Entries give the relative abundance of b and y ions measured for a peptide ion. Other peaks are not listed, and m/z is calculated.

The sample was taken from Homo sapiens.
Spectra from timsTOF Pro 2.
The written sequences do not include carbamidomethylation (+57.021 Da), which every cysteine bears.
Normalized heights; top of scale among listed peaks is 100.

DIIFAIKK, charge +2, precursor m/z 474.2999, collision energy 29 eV
(229.118 7) = b2+
(275.208 50) = y2+
(342.202 10) = b3+
(388.292 29) = y3+
(459.329 90) = y4+
(489.271 7) = b4+
(560.308 5) = b5+
(606.397 100) = y5+
(719.481 51) = y6+

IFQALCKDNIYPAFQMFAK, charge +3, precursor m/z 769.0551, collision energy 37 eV
(386.197 8) = y6++
(389.218 39) = b3+
(431.236 22) = b7++
(460.255 16) = b4+
(470.241 33) = y8++
(488.750 29) = b8++
(496.259 51) = y4+
(545.771 42) = b9++
(602.313 51) = b10++
(624.317 26) = y5+
(733.370 14) = b6+
(771.386 16) = y6+
(923.455 18) = y15++
(939.476 100) = y8+
(976.492 7) = b8+
(1023.003 26) = y17++
(1090.535 18) = b9+
(1102.539 27) = y9+
(1203.619 42) = b10+

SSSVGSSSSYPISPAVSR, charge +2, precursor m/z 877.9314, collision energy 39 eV
(262.103 18) = b3+
(262.151 4) = y2+
(361.172 23) = b4+
(418.193 11) = b5+
(432.257 16) = y4+
(505.225 11) = b6+
(529.309 97) = y5+
(592.257 11) = b7+
(616.341 49) = y6+
(679.289 30) = b8+
(729.425 27) = y7+
(766.321 18) = b9+
(826.478 100) = y8+
(929.385 12) = b10+
(989.541 30) = y9+
(1076.573 41) = y10+
(1139.521 4) = b12+
(1163.605 27) = y11+
(1226.554 22) = b13+
(1250.638 28) = y12+
(1323.606 10) = b14+
(1337.670 10) = y13+
(1394.643 4) = b15+
(1394.691 17) = y14+
(1493.759 22) = y15+
(1580.744 9) = b17+

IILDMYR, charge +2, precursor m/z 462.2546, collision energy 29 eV
(227.175 25) = b2+
(338.182 38) = y2+
(469.223 100) = y3+
(584.250 57) = y4+
(697.334 79) = y5+
(810.418 31) = y6+

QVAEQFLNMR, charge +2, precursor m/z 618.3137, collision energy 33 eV
(228.134 66) = b2+
(306.159 84) = y2+
(420.202 73) = y3+
(428.214 18) = b4+
(533.286 50) = y4+
(556.273 45) = b5+
(680.355 100) = y5+
(703.341 16) = b6+
(808.413 64) = y6+
(937.456 38) = y7+
(1008.493 69) = y8+
(1107.562 22) = y9+

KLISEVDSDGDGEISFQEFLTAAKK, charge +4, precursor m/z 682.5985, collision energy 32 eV
(346.245 32) = y3+
(355.270 50) = b3+
(393.224 15) = b7++
(518.295 29) = y9++
(518.330 15) = y5+
(571.345 30) = b5+
(635.346 20) = y11++
(670.413 35) = b6+
(691.888 100) = y12++
(778.482 37) = y7+
(784.920 10) = y14++
(785.440 15) = b7+
(870.944 38) = y16++
(872.472 18) = b8+
(907.525 8) = y8+
(987.499 35) = b9+
(1035.583 32) = y9+
(1159.548 8) = b11+
(1182.652 8) = y10+
(1269.684 18) = y11+
(1511.810 8) = y13+
(1568.832 33) = y14+

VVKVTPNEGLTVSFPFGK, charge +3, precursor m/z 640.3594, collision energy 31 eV
(351.203 76) = y3+
(426.307 73) = b4+
(434.250 14) = b8++
(448.255 89) = y4+
(462.761 90) = b9++
(527.355 87) = b5+
(595.324 15) = y5+
(662.877 61) = b13++
(682.356 31) = y6+
(696.862 68) = y13++
(738.451 51) = b7+
(747.385 39) = y14++
(781.424 75) = y7+
(784.938 100) = b15++
(858.472 37) = b16++
(882.472 56) = y8+
(886.983 69) = b17++
(924.515 49) = b9+
(995.556 30) = y9+
(1037.599 15) = b10+
(1052.578 52) = y10+
(1138.647 38) = b11+
(1471.816 18) = b14+

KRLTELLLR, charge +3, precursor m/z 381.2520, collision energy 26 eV
(288.203 37) = y2+
(398.287 68) = b3+
(401.287 100) = y3+
(499.335 25) = b4+
(507.327 56) = y8++
(514.371 24) = y4+
(628.378 38) = b5+
(643.414 38) = y5+
(741.462 61) = b6+
(744.461 9) = y6+

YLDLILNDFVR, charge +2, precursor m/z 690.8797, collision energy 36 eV
(274.187 55) = y2+
(277.155 32) = b2+
(392.182 100) = b3+
(421.256 29) = y3+
(505.266 65) = b4+
(536.283 16) = y4+
(618.350 28) = b5+
(650.326 36) = y5+
(763.410 84) = y6+
(876.494 59) = y7+
(989.578 8) = y8+
(1104.605 24) = y9+
(1217.689 22) = y10+

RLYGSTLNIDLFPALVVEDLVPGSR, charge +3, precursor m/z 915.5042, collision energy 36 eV
(319.172 17) = y3+
(416.225 100) = y4+
(433.256 15) = b3+
(453.246 42) = b8++
(509.788 26) = b9++
(515.294 49) = y5+
(535.796 40) = y10++
(567.301 58) = b10++
(577.309 18) = b5+
(592.338 37) = y11++
(623.843 38) = b11++
(628.378 37) = y6+
(676.383 8) = y13++
(678.357 15) = b6+
(697.377 38) = b12++
(743.405 62) = y7+
(749.917 8) = y14++
(781.422 67) = b14++
(791.441 7) = b7+
(837.964 29) = b15++
(872.447 21) = y8+
(887.499 46) = b16++
(937.033 18) = b17++
(971.516 19) = y9+
(1001.554 52) = b18++
(1059.068 29) = b19++
(1070.584 8) = y10+
(1115.609 51) = b20++
(1133.595 28) = b10+
(1165.144 24) = b21++
(1242.181 26) = b23++
(1246.679 12) = b11+
(1254.705 17) = y12+
(1351.758 27) = y13+
(1393.747 15) = b12+
(1561.837 8) = b14+

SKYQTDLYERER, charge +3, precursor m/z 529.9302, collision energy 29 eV
(304.162 40) = y2+
(379.198 79) = b3+
(433.230 75) = y6++
(490.743 50) = y7++
(541.267 100) = y8++
(605.297 79) = y9++
(686.828 96) = y10++
(723.331 19) = b6+

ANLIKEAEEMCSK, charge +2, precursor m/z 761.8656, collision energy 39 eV
(186.087 31) = b2+
(234.145 11) = y2+
(299.171 100) = b3+
(394.175 10) = y3+
(412.255 30) = b4+
(525.216 17) = y4+
(654.259 12) = y5+
(669.393 11) = b6+
(740.430 9) = b7+
(783.301 15) = y6+
(854.338 54) = y7+
(983.381 16) = y8+
(998.515 5) = b9+
(1111.476 43) = y9+
(1224.560 31) = y10+
(1337.644 16) = y11+